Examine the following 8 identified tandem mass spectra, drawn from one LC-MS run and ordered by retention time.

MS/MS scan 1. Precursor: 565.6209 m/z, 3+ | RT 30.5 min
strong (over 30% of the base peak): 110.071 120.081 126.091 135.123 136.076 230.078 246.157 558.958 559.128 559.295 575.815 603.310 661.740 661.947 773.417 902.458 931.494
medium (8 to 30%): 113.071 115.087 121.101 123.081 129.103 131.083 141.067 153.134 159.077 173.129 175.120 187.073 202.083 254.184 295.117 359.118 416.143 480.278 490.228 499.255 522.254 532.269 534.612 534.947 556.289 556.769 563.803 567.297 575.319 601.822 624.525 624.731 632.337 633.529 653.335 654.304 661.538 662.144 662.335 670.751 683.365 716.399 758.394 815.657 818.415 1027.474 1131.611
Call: ASGNYATVISHNPETK(+6) [probable, 95%]
Assigned peaks: Imm-Y at 136.076 | y1-H2O at 135.123 | Imm-H at 110.071 | y8 at 931.494 | b2 at 159.077 | y7 at 818.415 | a2 at 131.083 | y1 at 153.134 | y10 at 1131.611 | y11^2 at 601.822 | b2-H2O at 141.067 | y4 at 480.278 | y2 at 254.184 | y12^2 at 683.365

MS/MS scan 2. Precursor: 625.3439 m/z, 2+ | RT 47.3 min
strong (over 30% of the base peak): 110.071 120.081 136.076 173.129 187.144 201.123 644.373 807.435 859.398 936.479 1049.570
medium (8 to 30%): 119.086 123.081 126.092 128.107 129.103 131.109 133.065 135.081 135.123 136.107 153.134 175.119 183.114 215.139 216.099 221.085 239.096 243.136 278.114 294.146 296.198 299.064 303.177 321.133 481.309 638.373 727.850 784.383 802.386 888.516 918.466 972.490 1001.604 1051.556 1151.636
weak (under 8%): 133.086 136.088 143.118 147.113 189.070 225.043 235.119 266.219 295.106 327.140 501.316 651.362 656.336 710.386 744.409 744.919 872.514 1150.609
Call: VTIEYYSQLK(+6) [secure, 99%]
Assigned peaks: Imm-Y at 136.076 | y7 at 936.479 | y6 at 807.435 | b2 at 201.123 | a2 at 173.129 | y5 at 644.373 | int. TI-CO at 187.144 | y8 at 1049.570 | y4 at 481.309 | int. TI at 215.139 | b2-H2O at 183.114 | y1-H2O at 135.123 | y7-H2O at 918.466 | y1 at 153.134 | b3-H2O at 296.198 | int. IE at 243.136 | int. SQ at 216.099 | y1-NH3 at 136.107 | y9 at 1150.609 | y2 at 266.219

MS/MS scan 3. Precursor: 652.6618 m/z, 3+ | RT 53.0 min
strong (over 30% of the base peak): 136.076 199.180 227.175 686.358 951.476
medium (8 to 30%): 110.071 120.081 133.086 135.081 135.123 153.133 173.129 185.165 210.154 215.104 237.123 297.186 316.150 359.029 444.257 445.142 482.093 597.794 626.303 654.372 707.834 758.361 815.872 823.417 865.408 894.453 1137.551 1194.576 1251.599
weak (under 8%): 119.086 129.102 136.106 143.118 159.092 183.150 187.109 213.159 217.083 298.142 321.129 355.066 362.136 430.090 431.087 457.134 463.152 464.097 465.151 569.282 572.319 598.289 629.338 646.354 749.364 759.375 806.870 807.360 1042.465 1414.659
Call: IIVDTYGGWGAHGGGAFSGK(+6) [secure, 99%]
Assigned peaks: a2 at 199.180 | b2 at 227.175 | y8 at 686.358 | y11 at 951.476 | Imm-Y at 136.076 | y9 at 823.417 | y14^2 at 626.303 | y14 at 1251.599 | y15^2 at 707.834 | y3 at 297.186 | y17^2 at 815.872 | y18^2 at 865.408 | Imm-F at 120.081 | y1-H2O at 135.123 | y16^2 at 758.361 | y2 at 210.154 | int. VDT at 316.150 | y1 at 153.133 | y10 at 894.453 | int. IV-CO at 185.165 | y13 at 1194.576 | int. VD at 215.104 | y4 at 444.257 | y13^2 at 597.794 | Imm-H at 110.071 | y12 at 1137.551 | Imm-W at 159.092 | y7 at 629.338 | y17-H2O^2 at 806.870 | int. VDT-H2O at 298.142 | y1-NH3 at 136.106 | y15 at 1414.659 | int. IV at 213.159 | y17-NH3^2 at 807.360 | y12^2 at 569.282 | int. DT at 217.083 | y6 at 572.319 | int. VD-CO at 187.109

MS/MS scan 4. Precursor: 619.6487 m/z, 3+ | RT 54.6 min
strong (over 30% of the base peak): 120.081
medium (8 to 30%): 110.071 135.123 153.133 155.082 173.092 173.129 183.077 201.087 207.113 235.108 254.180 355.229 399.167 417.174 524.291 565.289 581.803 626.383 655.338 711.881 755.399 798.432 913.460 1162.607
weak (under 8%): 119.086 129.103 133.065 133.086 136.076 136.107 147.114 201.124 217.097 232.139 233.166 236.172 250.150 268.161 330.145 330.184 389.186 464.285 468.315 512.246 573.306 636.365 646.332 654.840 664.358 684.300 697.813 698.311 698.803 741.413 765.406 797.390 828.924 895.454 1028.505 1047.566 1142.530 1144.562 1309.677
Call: EAFSLFDK(+6)DGDGTITTK(+6) [secure, 99%]
Assigned peaks: Imm-F at 120.081 | y1-H2O at 135.123 | y12^2 at 655.338 | y9 at 913.460 | a2 at 173.092 | y8 at 798.432 | y3 at 355.229 | y14^2 at 755.399 | int. SL-CO at 173.129 | y1 at 153.133 | y6 at 626.383 | y10^2 at 524.291 | b2 at 201.087 | y2 at 254.180 | y11^2 at 581.803 | y13^2 at 711.881 | int. FS-CO at 207.113 | int. FS at 235.108 | y11 at 1162.607 | b2-H2O at 183.077 | b4-H2O at 417.174 | y10 at 1047.566 | int. SL at 201.124 | int. FS-H2O at 217.097 | int. DK(+6) at 250.150 | int. FDK(+6)D at 512.246 | y15^2 at 828.924 | y1-NH3 at 136.107 | y12-H2O^2 at 646.332 | b3-H2O at 330.145 | y12 at 1309.677 | y9-H2O at 895.454 | y7 at 741.413 | y4 at 468.315 | y2-H2O at 236.172

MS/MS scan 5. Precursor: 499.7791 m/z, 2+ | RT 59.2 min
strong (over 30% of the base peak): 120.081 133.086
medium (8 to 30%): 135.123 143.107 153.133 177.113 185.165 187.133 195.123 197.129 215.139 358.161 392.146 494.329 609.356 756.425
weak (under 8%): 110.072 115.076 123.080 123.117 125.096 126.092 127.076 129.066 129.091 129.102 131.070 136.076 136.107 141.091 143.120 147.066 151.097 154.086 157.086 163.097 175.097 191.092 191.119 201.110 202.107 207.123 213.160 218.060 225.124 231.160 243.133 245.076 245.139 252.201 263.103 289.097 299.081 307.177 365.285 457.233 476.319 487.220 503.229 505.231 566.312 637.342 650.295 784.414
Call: ELFDELVK(+6) [secure, 99%]
Assigned peaks: Imm-F at 120.081 | y6 at 756.425 | a2 at 215.139 | y5 at 609.356 | y1-H2O at 135.123 | y1 at 153.133 | y4 at 494.329 | int. DEL at 358.161 | int. FDE at 392.146 | y2 at 252.201 | y1-NH3 at 136.107 | b4 at 505.231 | y3 at 365.285 | b2 at 243.133 | b4-H2O at 487.220 | b2-H2O at 225.124 | y4-H2O at 476.319 | int. DELV at 457.233

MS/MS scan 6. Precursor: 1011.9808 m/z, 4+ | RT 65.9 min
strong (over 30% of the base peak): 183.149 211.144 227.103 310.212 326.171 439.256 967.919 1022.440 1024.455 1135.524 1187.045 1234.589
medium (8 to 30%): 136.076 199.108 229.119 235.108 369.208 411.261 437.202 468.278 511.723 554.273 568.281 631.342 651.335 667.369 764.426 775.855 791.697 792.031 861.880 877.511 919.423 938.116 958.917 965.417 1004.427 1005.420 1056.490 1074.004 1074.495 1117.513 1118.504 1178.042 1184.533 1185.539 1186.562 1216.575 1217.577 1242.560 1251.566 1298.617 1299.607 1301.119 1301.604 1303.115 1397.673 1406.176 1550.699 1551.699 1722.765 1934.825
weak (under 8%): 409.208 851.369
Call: YASIC(cam)QQNGLVPIVEPEVLPDGDHDLEHC(cam)QYVSEK(+6) [secure, 99%]
Assigned peaks: y20^2 at 1187.045 | int. PIVE at 439.256 | int. PI-CO at 183.149 | int. PI at 211.144 | y16^2 at 967.919 | int. LVP at 310.212 | int. VEP at 326.171 | b9 at 1022.440 | b11 at 1234.589 | y17^2 at 1024.455 | int. EP at 227.103 | b10 at 1135.524 | y9 at 1185.539 | y24^2 at 1406.176 | y20^3 13C at 792.031 | y3 at 369.208 | b11-NH3 at 1217.577 | b10-NH3 at 1118.504 | y14^2 at 861.880 | y8 at 1056.490 | b8 at 965.417 | y7 at 919.423 | b11-H2O at 1216.575 | y16 at 1934.825 | y21-H2O^2 at 1242.560 | b9-NH3 at 1005.420 | y20^3 at 791.697 | b10-H2O at 1117.513 | b9-H2O at 1004.427 | y12^2 at 775.855 | int. VE at 229.119 | y4 at 468.278 | y10 at 1298.617 | y18^2 at 1074.004 | y21^2 at 1251.566 | y20-H2O^2 at 1178.042 | b2 at 235.108 | y12 13C at 1551.699 | y14 at 1722.765 | Imm-Y at 136.076 | int. EP-CO at 199.108 | y16-H2O^2 at 958.917 | y12 at 1550.699 | y24-NH3^2 at 1397.673 | y5 at 631.342 | int. PEVLPD at 651.335 | b7 at 851.369

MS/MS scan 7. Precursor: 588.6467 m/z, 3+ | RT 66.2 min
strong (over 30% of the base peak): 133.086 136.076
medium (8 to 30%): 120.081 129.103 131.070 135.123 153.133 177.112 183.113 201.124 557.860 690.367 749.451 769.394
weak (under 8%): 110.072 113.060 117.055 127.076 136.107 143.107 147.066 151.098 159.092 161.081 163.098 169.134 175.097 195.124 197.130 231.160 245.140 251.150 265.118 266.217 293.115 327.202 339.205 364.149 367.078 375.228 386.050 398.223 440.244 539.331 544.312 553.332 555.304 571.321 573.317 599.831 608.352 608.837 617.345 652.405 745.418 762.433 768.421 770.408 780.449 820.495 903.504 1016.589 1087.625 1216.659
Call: EVGVYEALK(+6)DDSWLK(+6) [secure, 99%]
Assigned peaks: Imm-Y at 136.076 | y11^2 at 690.367 | a2 at 201.124 | y1 at 153.133 | y1-H2O at 135.123 | y6 at 769.394 | y9 at 1087.625 | y13^2 at 768.421 | y7 at 903.504 | y9^2 at 544.312 | y1-NH3 at 136.107 | Imm-W at 159.092 | y8 at 1016.589 | y2 at 266.217 | y4 at 539.331 | y10^2 at 608.837 | y10-H2O^2 at 599.831 | int. YEA at 364.149 | y10 at 1216.659

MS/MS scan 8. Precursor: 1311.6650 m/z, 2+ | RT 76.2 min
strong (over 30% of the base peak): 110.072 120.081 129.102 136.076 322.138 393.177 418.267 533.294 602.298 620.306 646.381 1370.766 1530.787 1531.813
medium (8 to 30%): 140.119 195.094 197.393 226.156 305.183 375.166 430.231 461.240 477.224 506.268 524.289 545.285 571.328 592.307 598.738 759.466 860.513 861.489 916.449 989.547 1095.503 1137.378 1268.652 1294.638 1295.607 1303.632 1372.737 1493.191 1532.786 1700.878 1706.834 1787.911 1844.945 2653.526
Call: SAYALGGLGSGIC(cam)PNK(mal)ETLIDLGTK with an M+1 precursor [probable, 90%]
Assigned peaks: y5 at 533.294 | y1-H2O at 129.102 | b4 at 393.177 | b3 at 322.138 | Imm-Y at 136.076 | y6 at 646.381 | y4 at 418.267 | b7-H2O at 602.298 | b7 at 620.306 | y7 at 759.466 | y3 at 305.183 | y9 at 989.547 | y16^2 at 916.449 | b4-H2O at 375.166 | b5 at 506.268 | y8 at 860.513 | a7 at 592.307

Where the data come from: The sample analysed here came from Mus musculus. Sample details: material: liver; genotype: Acsf3 knockdown (sh-Acsf3); time: 21 hour; extract: anti-malonyl-lysine antibody enrichment; spike-in: heavy SILAC liver reference mix. Digested with trypsin. These are HCD spectra acquired on Orbitrap Exploris 480.